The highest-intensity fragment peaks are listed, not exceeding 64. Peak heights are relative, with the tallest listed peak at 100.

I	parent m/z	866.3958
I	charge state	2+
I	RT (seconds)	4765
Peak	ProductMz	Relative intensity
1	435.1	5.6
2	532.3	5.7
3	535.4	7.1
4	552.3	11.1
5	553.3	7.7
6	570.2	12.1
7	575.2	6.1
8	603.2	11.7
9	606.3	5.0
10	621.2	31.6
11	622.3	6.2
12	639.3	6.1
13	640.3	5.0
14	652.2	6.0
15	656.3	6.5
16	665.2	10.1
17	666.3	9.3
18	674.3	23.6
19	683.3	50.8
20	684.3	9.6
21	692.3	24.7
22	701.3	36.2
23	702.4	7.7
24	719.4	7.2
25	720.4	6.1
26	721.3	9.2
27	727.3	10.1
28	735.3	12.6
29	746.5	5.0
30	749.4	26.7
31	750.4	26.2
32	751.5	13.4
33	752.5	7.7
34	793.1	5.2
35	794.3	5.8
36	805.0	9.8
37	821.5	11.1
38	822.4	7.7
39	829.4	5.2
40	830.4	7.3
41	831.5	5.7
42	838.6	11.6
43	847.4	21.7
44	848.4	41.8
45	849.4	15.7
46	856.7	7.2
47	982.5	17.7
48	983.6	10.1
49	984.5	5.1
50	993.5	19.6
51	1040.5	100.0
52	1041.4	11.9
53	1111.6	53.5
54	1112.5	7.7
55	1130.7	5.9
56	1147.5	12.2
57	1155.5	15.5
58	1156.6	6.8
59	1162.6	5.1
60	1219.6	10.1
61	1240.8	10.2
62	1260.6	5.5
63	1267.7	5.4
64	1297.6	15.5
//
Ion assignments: 727.3 -> y5; 1040.5 -> y8 +PSE; 1111.6 -> y9 +A; 1297.6 -> y11 +GE; 735.3 -> y13^2 +AT; 435.1 -> b4; 621.2 -> b6 +GE; 692.3 -> b7 +A; 603.2 -> b6-18; 674.3 -> b7-18; 848.4 -> a9; 622.3 -> b6 M+1; 1041.4 -> y8 M+1; 1112.5 -> y9 M+1
Ranking:
  FDATGEAPSEYELFR [0.99]
Molecular formula: C78H110N18O27
Theoretical neutral mass: 1730.7788 Da
Error: -1.0 ppm
Share of listed intensity explained: 39%
Bonds covered: 5 of 14
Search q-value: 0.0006
Measured neutral mass: 1730.777 Da
Peptide ends: one end was not made by the enzyme

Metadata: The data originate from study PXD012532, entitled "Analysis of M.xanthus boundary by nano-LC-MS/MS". The sample material stems from Myxococcus xanthus DK 1622. Proteolysis: trypsin. For these measurements the instrument was LTQ Orbitrap Velos and fragmentation was done by CID. Fragments were measured at unit resolution, so match them within 0.5 m/z.